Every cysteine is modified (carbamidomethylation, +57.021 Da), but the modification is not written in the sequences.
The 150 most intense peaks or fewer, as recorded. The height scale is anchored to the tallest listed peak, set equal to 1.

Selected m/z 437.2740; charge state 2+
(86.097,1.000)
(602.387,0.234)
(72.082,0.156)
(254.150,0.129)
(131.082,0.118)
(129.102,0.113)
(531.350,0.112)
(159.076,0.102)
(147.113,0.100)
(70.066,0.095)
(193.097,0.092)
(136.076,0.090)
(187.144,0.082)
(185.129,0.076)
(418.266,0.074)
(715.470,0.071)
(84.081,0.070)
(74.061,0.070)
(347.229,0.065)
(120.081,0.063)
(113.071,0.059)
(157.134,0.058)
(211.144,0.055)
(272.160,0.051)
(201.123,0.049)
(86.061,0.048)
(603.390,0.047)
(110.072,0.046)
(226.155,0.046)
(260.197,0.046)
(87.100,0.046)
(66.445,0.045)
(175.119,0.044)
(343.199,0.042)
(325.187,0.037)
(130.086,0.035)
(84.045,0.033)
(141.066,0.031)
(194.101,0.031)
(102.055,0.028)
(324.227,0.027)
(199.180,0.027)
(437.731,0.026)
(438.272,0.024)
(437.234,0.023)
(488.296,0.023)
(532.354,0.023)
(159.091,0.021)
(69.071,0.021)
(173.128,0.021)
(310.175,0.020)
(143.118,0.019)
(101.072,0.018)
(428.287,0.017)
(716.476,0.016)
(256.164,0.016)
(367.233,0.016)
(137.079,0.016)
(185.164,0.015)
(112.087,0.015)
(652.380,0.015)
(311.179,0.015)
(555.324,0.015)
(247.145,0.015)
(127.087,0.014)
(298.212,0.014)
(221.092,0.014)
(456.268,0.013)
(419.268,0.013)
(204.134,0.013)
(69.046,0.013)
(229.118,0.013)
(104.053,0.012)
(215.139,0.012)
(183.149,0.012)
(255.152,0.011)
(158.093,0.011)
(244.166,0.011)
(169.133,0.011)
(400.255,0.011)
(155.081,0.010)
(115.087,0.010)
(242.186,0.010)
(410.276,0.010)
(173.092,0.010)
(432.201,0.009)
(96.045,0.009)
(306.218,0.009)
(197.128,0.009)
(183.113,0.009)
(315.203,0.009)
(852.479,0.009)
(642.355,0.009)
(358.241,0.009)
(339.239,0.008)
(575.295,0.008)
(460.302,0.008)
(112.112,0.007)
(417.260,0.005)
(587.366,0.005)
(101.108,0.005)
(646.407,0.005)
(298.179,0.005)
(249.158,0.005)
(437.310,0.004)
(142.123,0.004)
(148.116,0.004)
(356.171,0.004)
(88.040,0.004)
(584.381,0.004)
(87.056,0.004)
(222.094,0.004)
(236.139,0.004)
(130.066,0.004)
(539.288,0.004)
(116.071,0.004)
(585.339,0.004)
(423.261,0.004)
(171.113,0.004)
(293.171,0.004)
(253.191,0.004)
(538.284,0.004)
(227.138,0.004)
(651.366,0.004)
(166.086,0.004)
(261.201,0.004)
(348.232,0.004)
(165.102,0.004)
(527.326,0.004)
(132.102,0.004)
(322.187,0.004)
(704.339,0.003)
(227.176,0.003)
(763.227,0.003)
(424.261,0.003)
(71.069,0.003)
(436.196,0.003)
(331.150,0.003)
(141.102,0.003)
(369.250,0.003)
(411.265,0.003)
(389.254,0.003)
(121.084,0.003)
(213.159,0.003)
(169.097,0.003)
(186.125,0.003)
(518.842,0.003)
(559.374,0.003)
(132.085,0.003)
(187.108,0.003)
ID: GTIALASLK
How sure: almost certain
PTMs: none
Molecular formula: C39H72N10O12
Monoisotopic mass: 872.5331 Da
Order taken from the database: G1-T2
Fragment matches: 74.061 imm T, 84.081 imm K-NH3, 86.097 imm L/I, 87.100 imm L/I isotope, 101.108 imm K, 129.102 y1-H2O, 130.086 y1-NH3, 131.082 a2, 132.085 a2 isotope, 141.066 b2-H2O, 147.113 y1, 148.116 y1 isotope, 157.134 internal IA-CO, 159.076 b2, 185.129 internal IA, 187.144 internal TI-CO, 197.128 internal TI-H2O, 201.123 y4-NH3++, 215.139 internal TI, 242.186 y2-H2O, 244.166 a3, 254.150 b3-H2O, 255.152 b3-H2O isotope, 256.164 internal ALA, 260.197 y2, 261.201 y2 isotope, 272.160 b3, 298.212 internal IAL, 315.203 a4, 325.187 b4-H2O, 343.199 b4, 347.229 y3, 348.232 y3 isotope, 358.241 y7++, 369.250 internal IALA, 400.255 y4-H2O, 418.266 y4, 419.268 y4 isotope, 531.350 y5, 532.354 y5 isotope, 584.381 y6-H2O, 602.387 y6, 603.390 y6 isotope, 715.470 y7, 716.476 y7 isotope

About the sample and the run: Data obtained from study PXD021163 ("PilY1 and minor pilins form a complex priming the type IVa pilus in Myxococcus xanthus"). The sample under study is from Myxococcus xanthus DK 1622. Recorded for this sample: strain: DK1622 derivative. Digestion: trypsin. Analysis was carried out on Q Exactive.